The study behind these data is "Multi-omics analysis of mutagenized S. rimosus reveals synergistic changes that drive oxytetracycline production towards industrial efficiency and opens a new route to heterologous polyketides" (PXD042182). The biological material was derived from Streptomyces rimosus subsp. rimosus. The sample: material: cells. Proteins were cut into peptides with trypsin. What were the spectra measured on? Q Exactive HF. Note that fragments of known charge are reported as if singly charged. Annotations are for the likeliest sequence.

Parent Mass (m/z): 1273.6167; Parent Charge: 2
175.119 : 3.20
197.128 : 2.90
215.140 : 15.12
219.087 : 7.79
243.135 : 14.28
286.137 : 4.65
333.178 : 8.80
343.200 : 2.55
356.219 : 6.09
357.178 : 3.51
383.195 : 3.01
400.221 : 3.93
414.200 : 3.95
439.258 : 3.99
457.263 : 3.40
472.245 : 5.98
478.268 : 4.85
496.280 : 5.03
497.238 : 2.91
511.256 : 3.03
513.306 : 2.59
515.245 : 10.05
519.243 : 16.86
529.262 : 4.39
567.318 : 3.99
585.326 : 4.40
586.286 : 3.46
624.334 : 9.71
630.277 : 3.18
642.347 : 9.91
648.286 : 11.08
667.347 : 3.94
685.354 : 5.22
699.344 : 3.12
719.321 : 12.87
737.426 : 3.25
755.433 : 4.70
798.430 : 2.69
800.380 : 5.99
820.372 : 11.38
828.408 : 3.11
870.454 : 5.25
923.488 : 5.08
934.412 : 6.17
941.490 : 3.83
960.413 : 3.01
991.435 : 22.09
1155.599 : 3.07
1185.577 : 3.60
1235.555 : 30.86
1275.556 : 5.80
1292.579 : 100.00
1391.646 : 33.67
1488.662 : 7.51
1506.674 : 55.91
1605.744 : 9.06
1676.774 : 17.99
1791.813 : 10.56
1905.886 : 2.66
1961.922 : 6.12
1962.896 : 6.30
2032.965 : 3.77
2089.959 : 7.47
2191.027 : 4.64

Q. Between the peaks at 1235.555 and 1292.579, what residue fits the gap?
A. The gap is 57.024, which matches glycine (G), residue mass 57.021.

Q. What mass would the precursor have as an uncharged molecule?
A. First m/z − 1.00728, then × 2: 2545.219 Da.

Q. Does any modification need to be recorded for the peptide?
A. Modifications to report: none.

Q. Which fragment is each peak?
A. 333.178 y3, 519.243 y5, 648.286 y6, 719.321 y7, 820.372 y8, 934.412 y9, 991.435 y10, 1235.555 y12, 1292.579 y13, 1391.646 y14, 1506.674 y15, 1605.744 y16, 1676.774 y17, 1791.813 y18, 1961.922 y20, 2032.965 y21, 2089.959 y22, 2191.027 y23, 243.135 b2, 356.219 b3, 457.263 b4, 585.326 b6, 642.347 b7, 755.433 b8, 870.454 b9, 941.490 b10, 1155.599 b12, 630.277 y6-18, 1275.556 y13-17, 1488.662 y15-18, 439.258 b4-18, 496.280 b5-18, 567.318 b6-18, 624.334 b7-18, 737.426 b8-18, 923.488 b10-18, 215.140 a2, 343.200 int(ITGA), 357.178 int(AGLD)

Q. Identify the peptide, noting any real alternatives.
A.
1. EIITGAGLDAVDVGPFGNTAEGEGEK: firm